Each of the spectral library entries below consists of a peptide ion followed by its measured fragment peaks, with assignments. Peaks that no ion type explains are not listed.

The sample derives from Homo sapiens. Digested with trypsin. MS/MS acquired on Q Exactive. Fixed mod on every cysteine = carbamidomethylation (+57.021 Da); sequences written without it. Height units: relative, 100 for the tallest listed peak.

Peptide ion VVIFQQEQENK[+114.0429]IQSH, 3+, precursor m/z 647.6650
101.071 20 immonium Q
110.072 15 immonium H
120.081 32 immonium F
156.077 49 y1
171.149 100 a2
186.087 5 y3^2
199.144 67 b2
233.165 14 int. IF-CO
243.108 30 y2
257.124 7 int. QQ
261.159 15 int. IF
276.133 18 int. FQ
312.229 6 b3
353.152 13 y3-H2O
354.140 19 y3-NH3
371.167 22 y3
484.248 16 y4
669.309 8 y10-NH3^2
840.435 7 y6
969.469 7 y7
1080.505 7 y8-NH3
1226.581 14 y9
Reliability: 0.99